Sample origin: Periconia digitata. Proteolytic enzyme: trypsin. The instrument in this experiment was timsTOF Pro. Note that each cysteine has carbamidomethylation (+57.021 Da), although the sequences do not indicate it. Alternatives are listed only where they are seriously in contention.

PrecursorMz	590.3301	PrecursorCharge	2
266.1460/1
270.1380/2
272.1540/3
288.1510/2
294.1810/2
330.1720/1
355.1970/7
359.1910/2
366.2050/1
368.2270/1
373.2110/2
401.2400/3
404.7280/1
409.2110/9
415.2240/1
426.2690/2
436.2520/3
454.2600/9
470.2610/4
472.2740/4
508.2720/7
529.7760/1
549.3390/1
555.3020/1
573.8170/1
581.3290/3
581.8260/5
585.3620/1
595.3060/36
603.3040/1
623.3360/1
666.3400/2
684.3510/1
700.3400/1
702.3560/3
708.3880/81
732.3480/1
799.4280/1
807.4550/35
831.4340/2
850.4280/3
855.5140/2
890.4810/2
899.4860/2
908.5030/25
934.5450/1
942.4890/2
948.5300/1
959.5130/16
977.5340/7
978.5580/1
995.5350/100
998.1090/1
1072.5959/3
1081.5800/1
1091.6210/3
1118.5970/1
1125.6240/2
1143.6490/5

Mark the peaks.
294.1810 y2 +FK | 409.2110 y3 +D | 508.2720 y4 +V | 595.3060 y5 +S | 708.3880 y6 +L | 807.4550 y7 +V | 908.5030 y8 +T | 995.5350 y9 +S | 373.2110 b4 | 472.2740 b5 +V | 585.3620 b6 +L | 890.4810 y8-H2O | 977.5340 y9-H2O | 355.1970 b4-H2O | 454.2600 b5-H2O | 581.3290 prec-H2O++ | 581.8260 prec-NH3++ | 401.2400 LSTV internal

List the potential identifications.
ALSTVLSVDFK
Match confidence: 99%
Close rivals: nothing close

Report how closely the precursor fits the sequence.
-7.7 ppm, based on a calculated m/z of 590.3346.

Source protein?
Proteasome alpha-type subunits domain-containing protein (PDIGIT_LOCUS7254, A0A9W4UE19), residues 295 to 305.

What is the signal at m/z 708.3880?
m/z 708.3880, ion y6, the last 6 residues (LSVDFK), charge 1+.

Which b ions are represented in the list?
b4, b5 and b6.